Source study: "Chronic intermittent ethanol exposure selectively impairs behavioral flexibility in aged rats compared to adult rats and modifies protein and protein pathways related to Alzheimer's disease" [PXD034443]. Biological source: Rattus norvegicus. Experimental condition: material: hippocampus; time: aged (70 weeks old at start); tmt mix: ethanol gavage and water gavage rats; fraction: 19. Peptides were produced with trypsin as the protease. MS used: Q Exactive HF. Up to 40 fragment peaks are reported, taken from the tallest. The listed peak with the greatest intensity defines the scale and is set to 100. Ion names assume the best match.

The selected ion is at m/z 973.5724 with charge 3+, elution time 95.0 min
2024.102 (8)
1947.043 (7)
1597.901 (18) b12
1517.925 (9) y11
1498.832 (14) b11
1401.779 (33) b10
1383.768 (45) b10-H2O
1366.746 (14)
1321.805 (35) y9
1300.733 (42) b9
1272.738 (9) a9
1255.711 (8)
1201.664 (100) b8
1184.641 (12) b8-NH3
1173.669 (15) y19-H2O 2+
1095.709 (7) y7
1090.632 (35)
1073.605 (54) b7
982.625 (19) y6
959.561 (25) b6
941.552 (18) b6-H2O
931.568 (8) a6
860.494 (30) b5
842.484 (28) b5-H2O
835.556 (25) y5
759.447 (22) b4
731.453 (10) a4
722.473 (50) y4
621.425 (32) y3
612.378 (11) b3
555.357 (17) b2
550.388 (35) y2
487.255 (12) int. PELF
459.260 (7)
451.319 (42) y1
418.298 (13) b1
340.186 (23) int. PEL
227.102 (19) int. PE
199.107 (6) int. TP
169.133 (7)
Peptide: [+304.2071]-IHGFTVNQVTPVPELFLTAVK[+304.2071]
Reliability: 99%
Next best: none close
Mods: a TMTpro tag on the N-terminus and a TMTpro tag on K21 | Theoretical neutral mass: 2917.6926 Da | Precursor mass error: +0.9 ppm | Explained intensity: 91% | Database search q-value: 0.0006 | Neutral mass: 2917.695 Da | Residues whose order the peaks leave open: P13-E14